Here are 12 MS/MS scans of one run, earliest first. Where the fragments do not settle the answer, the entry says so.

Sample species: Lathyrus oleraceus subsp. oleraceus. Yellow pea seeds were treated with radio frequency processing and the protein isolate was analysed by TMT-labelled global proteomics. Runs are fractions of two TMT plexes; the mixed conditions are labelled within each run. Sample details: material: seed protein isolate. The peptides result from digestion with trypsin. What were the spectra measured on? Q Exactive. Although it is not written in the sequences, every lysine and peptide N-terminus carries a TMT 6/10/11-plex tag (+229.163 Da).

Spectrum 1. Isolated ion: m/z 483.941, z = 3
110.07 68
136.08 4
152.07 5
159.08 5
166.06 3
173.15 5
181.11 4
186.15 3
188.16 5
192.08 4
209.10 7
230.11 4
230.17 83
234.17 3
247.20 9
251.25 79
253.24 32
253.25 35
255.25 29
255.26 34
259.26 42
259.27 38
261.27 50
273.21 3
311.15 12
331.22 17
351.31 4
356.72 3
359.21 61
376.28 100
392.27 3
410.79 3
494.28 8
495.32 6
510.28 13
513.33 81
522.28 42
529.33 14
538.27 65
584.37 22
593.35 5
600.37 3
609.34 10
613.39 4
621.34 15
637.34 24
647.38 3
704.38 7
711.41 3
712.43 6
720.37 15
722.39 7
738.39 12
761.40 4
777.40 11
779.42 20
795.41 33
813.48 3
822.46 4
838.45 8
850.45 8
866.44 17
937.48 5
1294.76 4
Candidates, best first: none found

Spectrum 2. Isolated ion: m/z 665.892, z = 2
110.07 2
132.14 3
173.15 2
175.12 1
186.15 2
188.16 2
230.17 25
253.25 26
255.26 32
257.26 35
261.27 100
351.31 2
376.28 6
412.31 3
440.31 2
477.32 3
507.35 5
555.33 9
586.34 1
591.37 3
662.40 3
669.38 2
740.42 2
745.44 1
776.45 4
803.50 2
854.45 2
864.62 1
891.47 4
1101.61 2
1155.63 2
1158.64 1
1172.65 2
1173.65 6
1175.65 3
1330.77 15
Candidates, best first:
1. PIDNANTK, probable, 90%
Modified residues: only the fixed ones
Theoretical neutral mass: 1329.7658 Da
Residues the ladder does not order: P1-I2
Fragment ions: 230.17 = tag ion; 1330.77 = precursor; 555.33 = b3; 376.28 = y1; 776.45 = y5; 891.47 = y6; 412.31 = a2; 662.40 = y4; 591.37 = y3; 477.32 = y2; 440.31 = b2; 854.45 = b6; 669.38 = b4; 740.42 = b5

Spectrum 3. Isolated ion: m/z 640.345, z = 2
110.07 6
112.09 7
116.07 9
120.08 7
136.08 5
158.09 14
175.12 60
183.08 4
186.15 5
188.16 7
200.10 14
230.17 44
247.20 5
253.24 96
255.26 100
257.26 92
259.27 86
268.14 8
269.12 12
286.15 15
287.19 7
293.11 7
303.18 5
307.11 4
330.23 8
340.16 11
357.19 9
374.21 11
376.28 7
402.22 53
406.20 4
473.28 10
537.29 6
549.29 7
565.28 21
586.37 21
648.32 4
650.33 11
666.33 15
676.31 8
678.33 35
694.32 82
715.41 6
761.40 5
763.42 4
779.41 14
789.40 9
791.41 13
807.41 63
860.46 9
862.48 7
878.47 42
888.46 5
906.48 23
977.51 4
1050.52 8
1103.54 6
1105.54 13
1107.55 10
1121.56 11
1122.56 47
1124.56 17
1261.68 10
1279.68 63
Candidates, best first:
1. GDFELVSQR, likely, 75%
Fragment ions: 1279.68 = precursor; 175.12 = y1; 402.22 = b2; 230.17 = tag ion; 878.47 = y7; 678.33 = b4; 286.15 = y2-17; 158.09 = y1-17; 791.41 = b5; 650.33 = a4; 860.46 = y7-18; 287.19 = b1; 549.29 = b3; 112.09 = R-17 immonium; 120.08 = F immonium; 303.18 = y2; 977.51 = b7; 763.42 = a5

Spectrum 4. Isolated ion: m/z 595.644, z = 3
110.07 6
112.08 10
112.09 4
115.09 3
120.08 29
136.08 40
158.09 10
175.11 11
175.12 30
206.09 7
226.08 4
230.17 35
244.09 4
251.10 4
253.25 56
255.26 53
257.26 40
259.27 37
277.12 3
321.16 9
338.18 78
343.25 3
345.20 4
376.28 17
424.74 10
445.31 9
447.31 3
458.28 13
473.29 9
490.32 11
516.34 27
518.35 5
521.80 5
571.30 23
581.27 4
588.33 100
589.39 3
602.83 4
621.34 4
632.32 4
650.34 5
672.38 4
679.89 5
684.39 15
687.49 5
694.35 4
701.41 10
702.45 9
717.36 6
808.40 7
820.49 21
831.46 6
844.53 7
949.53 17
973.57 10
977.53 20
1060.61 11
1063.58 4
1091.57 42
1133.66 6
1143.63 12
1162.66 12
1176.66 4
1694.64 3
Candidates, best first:
1. RSDLFENLQN[Deamidated]YR, probable, 95%
Modified residues: deamidation on N10
Theoretical neutral mass: 1783.9056 Da
Residues the ladder does not order: R1-D3, Q9-N10
Fragment ions: 588.33 = b3; 338.18 = y2; 1091.57 = b7; 136.08 = Y immonium; 230.17 = tag ion; 175.12 = y1; 120.08 = F immonium; 571.30 = b3-17; 977.53 = b6; 949.53 = a6; 684.39 = b4-17; 424.74 = b5(2+); 701.41 = b4; 158.09 = y1-17; 321.16 = y2-17; 445.31 = a2; 808.40 = y6; 831.46 = b5-17; 602.83 = b8(2+); 694.35 = y5; 581.27 = y4; 244.09 = int EN; 112.09 = R-17 immonium; 226.08 = int EN-18; 1063.58 = a7; 277.12 = int FE

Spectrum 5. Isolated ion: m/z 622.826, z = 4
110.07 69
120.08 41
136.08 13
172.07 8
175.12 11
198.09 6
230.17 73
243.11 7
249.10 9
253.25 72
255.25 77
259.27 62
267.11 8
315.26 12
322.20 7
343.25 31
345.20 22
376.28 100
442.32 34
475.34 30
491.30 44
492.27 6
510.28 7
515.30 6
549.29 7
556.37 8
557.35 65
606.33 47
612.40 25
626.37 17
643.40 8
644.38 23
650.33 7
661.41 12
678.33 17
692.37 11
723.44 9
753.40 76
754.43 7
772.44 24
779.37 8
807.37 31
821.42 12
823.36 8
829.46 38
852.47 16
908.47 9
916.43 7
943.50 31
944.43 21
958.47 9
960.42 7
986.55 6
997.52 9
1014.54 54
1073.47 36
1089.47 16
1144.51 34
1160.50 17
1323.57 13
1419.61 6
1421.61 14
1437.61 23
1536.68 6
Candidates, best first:
1. DFGEEH[Oxidation]EAYNVVLQHVK, likely, 65%
Fragment ions: 376.28 = y1; 230.17 = tag ion; 110.07 = H immonium; 120.08 = F immonium; 807.37 = b5; 475.34 = y2; 612.40 = y3; 1437.61 = b10; 345.20 = b1; 678.33 = b4; 1160.50 = b8; 1089.47 = b7; 136.08 = Y immonium; 1323.57 = b9; 723.44 = y4-17; 779.37 = a5; 650.33 = a4; 549.29 = b3; 960.42 = b6; 1536.68 = b11; 492.27 = b2; 1419.61 = b10-18

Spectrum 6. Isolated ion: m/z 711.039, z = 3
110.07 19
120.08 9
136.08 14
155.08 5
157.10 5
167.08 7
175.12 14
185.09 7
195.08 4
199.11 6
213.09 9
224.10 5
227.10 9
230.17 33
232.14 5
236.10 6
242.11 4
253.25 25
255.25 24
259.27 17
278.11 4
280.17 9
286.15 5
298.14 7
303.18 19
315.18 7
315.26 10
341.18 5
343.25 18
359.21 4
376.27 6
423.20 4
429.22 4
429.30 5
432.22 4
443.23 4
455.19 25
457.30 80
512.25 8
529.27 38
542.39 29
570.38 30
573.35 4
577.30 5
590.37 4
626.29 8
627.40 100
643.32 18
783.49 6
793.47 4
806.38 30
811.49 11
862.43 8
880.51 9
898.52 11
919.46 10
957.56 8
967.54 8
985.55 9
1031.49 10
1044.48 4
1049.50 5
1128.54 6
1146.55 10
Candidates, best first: unassigned

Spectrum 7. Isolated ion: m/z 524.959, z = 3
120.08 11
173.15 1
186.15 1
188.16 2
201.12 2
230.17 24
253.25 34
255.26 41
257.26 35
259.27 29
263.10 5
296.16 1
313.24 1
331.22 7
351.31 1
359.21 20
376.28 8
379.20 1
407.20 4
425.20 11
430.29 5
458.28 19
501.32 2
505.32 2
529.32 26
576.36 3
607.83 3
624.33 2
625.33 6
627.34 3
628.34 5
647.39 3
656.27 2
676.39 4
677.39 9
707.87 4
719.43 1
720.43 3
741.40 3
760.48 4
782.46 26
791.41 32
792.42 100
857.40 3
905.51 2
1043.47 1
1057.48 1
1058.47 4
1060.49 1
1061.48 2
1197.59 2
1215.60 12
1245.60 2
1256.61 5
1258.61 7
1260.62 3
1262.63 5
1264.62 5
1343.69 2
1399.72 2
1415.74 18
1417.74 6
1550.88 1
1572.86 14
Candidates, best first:
1. EVAFDIAAEK, carrying a sodium ion in place of a proton (+21.982 Da) at an undetermined site, probable, 90%
Protein: p54 protein (p54, O49927)
Organism: Pisum sativum
Fragment ions: 529.32 = b3; 230.17 = tag ion; 359.21 = b1; 458.28 = b2; 1572.86 = precursor; 120.08 = F immonium; 376.28 = y1; 331.22 = a1; 430.29 = a2; 676.39 = b4; 760.48 = y5; 607.83 = y9(2+); 647.39 = y4; 576.36 = y3; 501.32 = a3; 505.32 = y2; 1197.59 = b9

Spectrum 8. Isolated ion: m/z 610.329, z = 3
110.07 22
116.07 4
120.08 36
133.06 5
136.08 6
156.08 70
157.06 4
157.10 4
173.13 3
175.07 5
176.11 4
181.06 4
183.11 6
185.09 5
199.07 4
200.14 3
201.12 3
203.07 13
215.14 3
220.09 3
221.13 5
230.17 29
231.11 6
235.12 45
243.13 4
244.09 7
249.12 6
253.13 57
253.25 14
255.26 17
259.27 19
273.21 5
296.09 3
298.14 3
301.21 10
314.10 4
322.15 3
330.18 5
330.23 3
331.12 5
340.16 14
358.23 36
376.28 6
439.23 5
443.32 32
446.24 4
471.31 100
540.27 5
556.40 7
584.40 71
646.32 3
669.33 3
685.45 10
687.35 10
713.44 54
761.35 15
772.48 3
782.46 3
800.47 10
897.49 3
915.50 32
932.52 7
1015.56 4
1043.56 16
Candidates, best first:
1. AGILESDQVFTVSPH, confident, 99%
Modified residues: only the fixed ones
Theoretical neutral mass: 1827.9570 Da
Residues the ladder does not order: none
Fragment ions: 471.31 = b3; 584.40 = b4; 156.08 = y1; 253.13 = y2; 713.44 = b5; 235.12 = y2-18; 120.08 = F immonium; 358.23 = b2; 915.50 = b7; 443.32 = a3; 230.17 = tag ion; 110.07 = H immonium; 1043.56 = b8; 340.16 = y3; 203.07 = int SD; 301.21 = b1; 685.45 = a5; 800.47 = b6; 687.35 = y6; 244.09 = int DQ; 556.40 = a4; 249.12 = int FT; 231.11 = int FT-18; 183.11 = int TV-18; 185.09 = int SP; 540.27 = y5; 175.07 = int SD-28; 439.23 = y4; 273.21 = a1; 331.12 = int SDQ; 221.13 = int FT-28; 243.13 = int LE; 157.10 = int SP-28; 1015.56 = a8; 322.15 = y3-18; 897.49 = b7-18; 173.13 = int TV-28; 330.23 = a2; 215.14 = int LE-28; 782.46 = b6-18; 772.48 = a6; 669.33 = y6-18; 201.12 = int TV

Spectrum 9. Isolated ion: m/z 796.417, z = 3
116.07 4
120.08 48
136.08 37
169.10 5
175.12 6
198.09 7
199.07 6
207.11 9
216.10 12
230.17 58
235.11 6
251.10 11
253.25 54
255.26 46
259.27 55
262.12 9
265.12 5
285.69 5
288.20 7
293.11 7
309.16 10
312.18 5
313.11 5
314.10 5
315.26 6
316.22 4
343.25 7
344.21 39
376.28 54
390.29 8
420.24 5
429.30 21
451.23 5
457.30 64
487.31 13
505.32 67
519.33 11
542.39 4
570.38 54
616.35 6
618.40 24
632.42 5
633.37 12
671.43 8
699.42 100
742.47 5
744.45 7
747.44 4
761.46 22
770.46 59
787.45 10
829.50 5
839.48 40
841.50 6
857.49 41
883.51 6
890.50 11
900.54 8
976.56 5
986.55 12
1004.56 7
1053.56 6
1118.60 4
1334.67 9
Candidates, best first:
1. NILEASFNTDYEE[Methyl]IEK, probable, 85%
Modified residues: methylation on E13
Theoretical neutral mass: 2386.2310 Da
Residues the ladder does not order: T9-D10
Fragment ions: 699.42 = b4; 505.32 = y2; 457.30 = b2; 770.46 = b5; 230.17 = tag ion; 376.28 = y1; 570.38 = b3; 120.08 = F immonium; 857.49 = b6; 839.48 = b6-18; 344.21 = b1; 136.08 = Y immonium; 618.40 = y3; 761.46 = y4; 429.30 = a2; 487.31 = y2-18; 216.10 = int NT; 986.55 = b7-18; 890.50 = y5; 262.12 = int FN; 1334.67 = b10; 207.11 = int SF-28; 671.43 = a4; 1004.56 = b7; 198.09 = int NT-18; 293.11 = int YE; 1053.56 = y6; 235.11 = int SF; 265.12 = int YE-28; 976.56 = a7; 742.47 = a5; 829.50 = a6; 1118.60 = b8; 316.22 = a1; 542.39 = a3

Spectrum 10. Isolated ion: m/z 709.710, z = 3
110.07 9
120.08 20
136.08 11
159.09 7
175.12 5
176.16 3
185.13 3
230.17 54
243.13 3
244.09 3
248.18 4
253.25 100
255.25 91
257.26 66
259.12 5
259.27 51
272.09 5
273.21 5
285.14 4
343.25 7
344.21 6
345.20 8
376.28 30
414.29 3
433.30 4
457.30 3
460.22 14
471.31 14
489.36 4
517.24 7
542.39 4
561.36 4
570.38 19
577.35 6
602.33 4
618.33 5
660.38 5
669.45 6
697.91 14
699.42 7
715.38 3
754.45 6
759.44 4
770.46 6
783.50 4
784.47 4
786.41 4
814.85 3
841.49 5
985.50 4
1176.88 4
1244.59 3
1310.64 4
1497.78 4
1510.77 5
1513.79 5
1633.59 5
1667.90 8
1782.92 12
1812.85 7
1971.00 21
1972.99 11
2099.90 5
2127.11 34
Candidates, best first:
1. DDGIVGVLNETWSGGK plus a sodium ion in place of a proton (+21.982 Da), site not determined, possible, 40%
Fragment ions: 230.17 = tag ion; 2127.11 = precursor; 376.28 = y1; 460.22 = b2; 1782.92 = y15; 345.20 = b1; 1667.90 = y14; 159.09 = W immonium; 517.24 = b3; 577.35 = y4; 1497.78 = y12; 433.30 = y2

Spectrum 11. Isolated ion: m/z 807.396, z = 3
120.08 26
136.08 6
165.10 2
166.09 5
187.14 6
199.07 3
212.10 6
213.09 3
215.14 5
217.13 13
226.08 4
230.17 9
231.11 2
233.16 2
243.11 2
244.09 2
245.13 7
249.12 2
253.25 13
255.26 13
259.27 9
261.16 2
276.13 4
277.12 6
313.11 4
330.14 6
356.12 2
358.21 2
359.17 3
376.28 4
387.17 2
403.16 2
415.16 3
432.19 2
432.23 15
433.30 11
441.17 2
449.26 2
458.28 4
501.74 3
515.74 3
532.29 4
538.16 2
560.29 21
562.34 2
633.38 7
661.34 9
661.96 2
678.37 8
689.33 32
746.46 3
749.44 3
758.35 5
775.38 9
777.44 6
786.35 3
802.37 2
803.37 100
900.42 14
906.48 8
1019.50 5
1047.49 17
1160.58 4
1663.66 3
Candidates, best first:
1. SDQENPFIFESNQFQTLF, probable, 90%
Modified residues: only the fixed ones
Theoretical neutral mass: 2419.1535 Da
Protein: Cupin type-1 domain-containing protein (KIW84_056028, A0A9D4X1R0)
Organism: Pisum sativum
Residues the ladder does not order: S1-D2, F9-L17
Fragment ions: 803.37 = b5; 689.33 = b4; 120.08 = F immonium; 560.29 = b3; 1047.49 = b7; 432.23 = b2; 900.42 = b6; 217.13 = int PF-28; 661.34 = a4; 775.38 = a5; 230.17 = tag ion; 245.13 = int PF; 330.14 = int SNQ; 187.14 = int TL-28; 277.12 = int FE; 212.10 = int NP; 166.09 = y1; 215.14 = int TL; 1019.50 = a7; 1160.58 = b8; 276.13 = int QF; 532.29 = a3; 359.17 = int NPF; 786.35 = b5-17; 358.21 = int PFI; 261.16 = y2-18; 249.12 = int FE-28; 243.11 = int NQ; 244.09 = int DQ

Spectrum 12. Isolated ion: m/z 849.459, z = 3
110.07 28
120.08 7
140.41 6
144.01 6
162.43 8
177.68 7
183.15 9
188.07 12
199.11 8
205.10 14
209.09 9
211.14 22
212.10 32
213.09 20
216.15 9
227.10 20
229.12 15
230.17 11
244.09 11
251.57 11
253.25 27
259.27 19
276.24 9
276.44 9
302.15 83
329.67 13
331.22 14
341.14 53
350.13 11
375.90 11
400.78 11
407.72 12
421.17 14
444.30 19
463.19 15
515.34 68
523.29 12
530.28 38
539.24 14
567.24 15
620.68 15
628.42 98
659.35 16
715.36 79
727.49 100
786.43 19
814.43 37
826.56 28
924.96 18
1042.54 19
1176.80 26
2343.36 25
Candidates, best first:
1. TLAIVVEDIDAPEPNEPLVPW, probable, 90%
Modified residues: only the fixed ones
Theoretical neutral mass: 2545.3519 Da
Protein: Uncharacterized protein (KIW84_076665, A0A9D5A3S9)
Organism: Pisum sativum
Residues the ladder does not order: E7-V19
Fragment ions: 727.49 = b5; 628.42 = b4; 302.15 = y2; 515.34 = b3; 341.14 = int EPN; 826.56 = b6; 444.30 = b2; 567.24 = int PEPNE; 205.10 = y1; 331.22 = b1; 230.17 = tag ion